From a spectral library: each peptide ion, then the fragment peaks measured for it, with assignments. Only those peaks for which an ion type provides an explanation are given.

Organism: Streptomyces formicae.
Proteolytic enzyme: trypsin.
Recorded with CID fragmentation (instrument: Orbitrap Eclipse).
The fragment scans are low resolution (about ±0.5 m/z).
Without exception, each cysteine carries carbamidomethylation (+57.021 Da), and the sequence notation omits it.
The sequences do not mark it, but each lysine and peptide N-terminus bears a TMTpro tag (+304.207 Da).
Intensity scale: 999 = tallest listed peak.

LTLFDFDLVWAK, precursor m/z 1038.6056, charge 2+
(418.36 112) "b1"
(451.29 332) "y1"
(501.25 52) "b2-H2O"
(519.29 79) "b2"
(522.33 359) "y2"
(632.37 157) "b3"
(708.38 828) "y3"
(709.38 90) "y3 13C"
(779.50 184) "b4"
(807.55 180) "y4"
(808.55 52) "y4 13C"
(894.49 675) "b5"
(895.46 73) "b5 13C"
(920.58 424) "y5"
(921.68 52) "y5 13C"
(1156.64 553) "b7"
(1157.56 89) "b7 13C"
(1182.63 430) "y7"
(1241.61 50) "a8"
(1269.69 429) "b8"
(1270.64 70) "b8 13C"
(1297.72 208) "y8"
(1368.72 999) "b9"
(1369.77 254) "b9 13C"
(1426.85 49) "y9-H2O"
(1444.74 293) "y9"
(1445.57 101) "y9 13C"
(1526.84 60) "a10"
(1554.79 260) "b10"
(1555.86 81) "b10 13C"
(1557.76 95) "y10"
(1625.90 328) "b11"
(1626.84 92) "b11 13C"
(1658.87 310) "y11"
(1659.86 103) "y11 13C"
Certainty: firm

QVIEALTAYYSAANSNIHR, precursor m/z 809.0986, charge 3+
(521.33 999) "y4-H2O"
(532.37 223) "b2"
(626.41 192) "y5"
(647.43 372) "b9^2+"
(740.44 435) "y6"
(774.45 892) "b4"
(775.52 199) "b4 13C"
(845.53 386) "b5"
(846.55 241) "b5 13C"
(882.47 347) "y8"
(883.42 219) "y8 13C"
(958.64 321) "b6"
(959.60 175) "b6 13C"
(969.54 590) "y9"
(970.50 442) "y9 13C"
(1112.65 193) "b8-H2O"
(1132.58 585) "y10"
(1295.65 317) "y11"
(1296.61 306) "y11 13C"
Certainty: firm